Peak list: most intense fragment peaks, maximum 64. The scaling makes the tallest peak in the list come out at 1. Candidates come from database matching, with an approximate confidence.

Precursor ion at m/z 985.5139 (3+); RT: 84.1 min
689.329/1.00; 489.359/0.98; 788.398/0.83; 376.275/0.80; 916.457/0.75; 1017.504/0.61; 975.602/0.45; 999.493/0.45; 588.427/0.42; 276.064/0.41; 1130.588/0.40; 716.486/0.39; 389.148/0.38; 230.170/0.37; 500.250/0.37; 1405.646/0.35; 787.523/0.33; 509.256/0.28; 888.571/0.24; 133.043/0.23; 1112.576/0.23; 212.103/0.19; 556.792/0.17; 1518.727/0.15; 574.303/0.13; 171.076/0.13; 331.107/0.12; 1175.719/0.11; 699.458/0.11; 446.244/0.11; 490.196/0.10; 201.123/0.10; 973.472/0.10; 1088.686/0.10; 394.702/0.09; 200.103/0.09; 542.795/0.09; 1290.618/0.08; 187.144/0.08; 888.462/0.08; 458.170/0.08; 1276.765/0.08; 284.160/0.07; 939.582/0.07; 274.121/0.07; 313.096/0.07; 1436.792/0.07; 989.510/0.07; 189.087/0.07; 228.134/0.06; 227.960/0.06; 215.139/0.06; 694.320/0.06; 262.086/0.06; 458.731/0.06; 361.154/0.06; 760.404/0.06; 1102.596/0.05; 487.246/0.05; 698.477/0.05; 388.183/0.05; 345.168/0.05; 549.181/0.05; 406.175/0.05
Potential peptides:
1. (tmt)-SEQDVQTIC(cam)DLC(cam)TSLSTAQVLK(tmt) [very high]
Formula: C118[13C]8H214N30[15N]2O44S2; Cleavages seen: 20 of 21; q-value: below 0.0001
Interpreted peaks:
Imm-C(cam) 133.043
int TS-H2O 171.076
int TI-CO 187.144
int TS 189.087
int AQ 200.103
int SL 201.123
int TI 215.139
int VQ 228.134
tag ion 230.170
int C(cam)T 262.086
int IC(cam) 274.121
int C(cam)D 276.064
y1 376.275
int STAQ 388.183
int IC(cam)D 389.148
b2 446.244
y2 489.359
int TIC(cam)D 490.196
int C(cam)DLC(cam) 549.181
b3 574.303
y3 588.427
b4 689.329
y4-H2O 698.477
y4-NH3 699.458
y4 716.486
a5 760.404
y5 787.523
b5 788.398
a6 888.462
y6 888.571
b6 916.457
y7 975.602
a7 989.510
b7-H2O 999.493
b7 1017.504
y8 1088.686
a8 1102.596
b8-H2O 1112.576
b8 1130.588
y9 1175.719
y10 1276.765
b9 1290.618
b10 1405.646
y11 1436.792
b11 1518.727

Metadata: The sample originates from Drosophila melanogaster. Conditions of this sample: material: embryos; time: 18-24 h after egg laying; extract: anti-HA immunoprecipitation; mixed conditions: BRWD3-HA IP and Oregon-R control IP, 3 replicates each. Enzyme: trypsin. Instrument used: Orbitrap Fusion. Fragmentation used: HCD.